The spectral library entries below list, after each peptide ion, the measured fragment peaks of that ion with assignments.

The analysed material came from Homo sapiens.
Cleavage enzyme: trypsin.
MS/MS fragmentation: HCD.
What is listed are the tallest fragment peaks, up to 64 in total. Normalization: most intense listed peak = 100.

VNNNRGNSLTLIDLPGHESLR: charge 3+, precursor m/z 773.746
129.102|5
136.076|13
175.119|3 (y1)
185.165|4
213.087|11
213.160|4
215.139|5 (int LT)
253.118|3
321.172|5 (y5++)
342.202|9 (int LID)
375.236|5 (y3)
376.150|13
398.208|32 (y7++)
443.249|5 (int TLID)
454.751|12 (y8++)
465.195|6
471.249|7
477.232|5
485.246|3 (b9++)
504.275|5 (y4)
512.266|3 (y9++)
513.265|3
517.761|3
518.254|6
526.765|19 (b10-H2O++)
527.757|5
535.772|10 (b10++)
569.308|5
574.796|5
577.331|6
583.307|7 (b11-H2O++)
583.807|9 (b11-NH3++)
592.312|7 (b11++)
641.338|7 (y5)
698.356|14 (y6)
706.359|6 (b13++)
706.865|7 (b13++ iso1)
769.368|4 (b7)
795.409|100 (y7)
842.701|4
856.398|7 (b8)
863.458|7
908.494|18 (y8)
964.517|9
969.481|12 (b9)
980.441|3
1023.522|39 (y9)
1026.518|4
1052.518|8 (b10-H2O)
1070.534|16 (b10)
1075.477|5
1075.986|8
1077.590|4
1136.608|12 (y10)
1137.596|7
1155.623|4 (a11)
1183.622|11 (b11)
1185.601|3
1249.694|4 (y11)
1264.047|4
1350.740|3 (y12)
1411.729|17 (b13)
1524.804|5 (b14)
1526.830|3
Match confidence: very strong